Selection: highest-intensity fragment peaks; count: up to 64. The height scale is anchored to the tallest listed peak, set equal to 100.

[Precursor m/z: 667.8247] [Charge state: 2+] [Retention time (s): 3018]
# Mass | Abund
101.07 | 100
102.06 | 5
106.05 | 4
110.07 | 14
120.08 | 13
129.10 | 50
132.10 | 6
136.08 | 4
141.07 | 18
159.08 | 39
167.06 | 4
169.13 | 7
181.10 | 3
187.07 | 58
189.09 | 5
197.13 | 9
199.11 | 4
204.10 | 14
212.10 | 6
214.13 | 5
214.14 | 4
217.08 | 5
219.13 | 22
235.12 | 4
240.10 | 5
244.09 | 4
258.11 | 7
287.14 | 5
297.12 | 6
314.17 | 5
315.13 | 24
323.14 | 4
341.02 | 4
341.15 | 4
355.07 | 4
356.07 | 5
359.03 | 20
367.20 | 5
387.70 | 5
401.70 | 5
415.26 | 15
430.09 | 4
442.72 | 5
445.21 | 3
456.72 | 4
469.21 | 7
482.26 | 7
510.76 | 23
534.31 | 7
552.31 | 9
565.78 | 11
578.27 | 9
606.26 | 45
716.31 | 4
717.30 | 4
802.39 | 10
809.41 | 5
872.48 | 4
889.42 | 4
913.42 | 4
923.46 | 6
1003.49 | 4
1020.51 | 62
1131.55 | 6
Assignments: {"132.10": "y1", "219.13": "y2", "415.26": "y4", "552.31": "y5", "809.41": "y7", "923.46": "y8", "1020.51": "y9", "510.76": "y9 2+", "187.07": "b2", "315.13": "b3", "534.31": "y5-H2O", "1003.49": "y9-NH3", "1131.55": "y10-NH3", "565.78": "y10-H2O 2+", "297.12": "b3-H2O", "159.08": "a2", "287.14": "a3", "169.13": "internal PV-CO", "197.13": "internal PV", "212.10": "internal PN", "235.12": "internal HP", "240.10": "internal EQ-H2O", "244.09": "internal NE", "258.11": "internal EQ", "323.14": "internal PNE-H2O", "341.15": "internal PNE", "469.21": "internal EQPN", "606.26": "internal PNEQH", "101.07": "Q immonium", "102.06": "E immonium", "110.07": "H immonium"}
Possible peptides:
1. GEQPNEQHPVSL [0.99]
Mods: none
Share of listed intensity explained: 68%
Backbone bonds with an ion: 8 of 11
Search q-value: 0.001
Protein: Centromere protein F (CENPF, P49454)
Residues: 1370-1381
Taxon: Homo sapiens
Measured neutral mass: 1333.635 Da

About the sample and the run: The origin of the sample is Homo sapiens. Sample details: strain: HAP1; material: cultured cells; extract: HLA class I immunopeptides (W6/32 immunoprecipitation). Data were acquired on peptides that had not been treated with a protease. Data were collected with HCD fragmentation on Q Exactive HF.